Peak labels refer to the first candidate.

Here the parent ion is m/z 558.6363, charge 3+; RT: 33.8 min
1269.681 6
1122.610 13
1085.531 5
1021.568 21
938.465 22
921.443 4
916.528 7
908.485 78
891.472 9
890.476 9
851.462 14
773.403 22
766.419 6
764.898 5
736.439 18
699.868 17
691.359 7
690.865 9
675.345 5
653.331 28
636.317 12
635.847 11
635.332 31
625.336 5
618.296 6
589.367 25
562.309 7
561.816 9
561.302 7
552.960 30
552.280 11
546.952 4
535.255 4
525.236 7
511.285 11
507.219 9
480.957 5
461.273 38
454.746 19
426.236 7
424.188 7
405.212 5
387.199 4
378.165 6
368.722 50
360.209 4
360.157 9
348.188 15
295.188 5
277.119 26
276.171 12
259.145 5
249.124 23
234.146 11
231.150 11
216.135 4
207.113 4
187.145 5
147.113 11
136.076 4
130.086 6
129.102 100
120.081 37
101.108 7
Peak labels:
147.113	y1+ +K
234.146	y2+ +S
348.188	y3+ +N
461.273	y4+ +L
589.367	y5+ +K
295.188	y5++
736.439	y6+ +F
368.722	y6++
851.462	y7+ +D
426.236	y7++
908.485	y8+ +G
454.746	y8++
1021.568	y9+ +I
511.285	y9++
1122.610	y10+ +T
561.816	y10++
1269.681	y11+ +F
699.868	y12++ +E
773.403	y13++ +F
276.171	b2+ +KF
405.212	b3+ +E
552.280	b4+ +F
653.331	b5+ +T
766.419	b6+ +I
938.465	b8+ +GD
1085.531	b9+ +F
129.102	y1-H2O+
130.086	y1-NH3+
216.135	y2-H2O+
360.209	y6-NH3++
890.476	y8-H2O+
690.865	y12-H2O++
691.359	y12-NH3++
259.145	b2-NH3+
387.199	b3-H2O+
535.255	b4-NH3+
921.443	b8-NH3+
101.108	a1+
625.336	a5+
552.960	p-NH3+++
249.124	FT internal
277.119	FE internal
360.157	EFT-H2O internal
378.165	EFT internal
424.188	FEF internal
525.236	FEFT internal
120.081	immonium F
891.472	y8-H2O+ iso1
Candidate peptides:
1) KFEFTIGDFKLNSK, 0.99
Chemical formula: C79H120N18O22 | Theoretical neutral mass: 1672.8825 Da | Matched intensity: 86% | Cleavages seen: 13 of 13 | Organism: Cellulophaga lytica | Precursor neutral mass: 1672.887 Da

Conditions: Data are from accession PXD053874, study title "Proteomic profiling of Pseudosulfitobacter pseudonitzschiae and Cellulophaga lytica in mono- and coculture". The study's record names Cellulophaga lytica and Pseudosulfitobacter pseudonitzschiae. Sample details: material: cells from agar colonies; medium: RMAR agar (1.2% agar). Peptides were produced with trypsin as the protease. The fragmentation method was HCD, and the measurements were made on Orbitrap Exploris 480.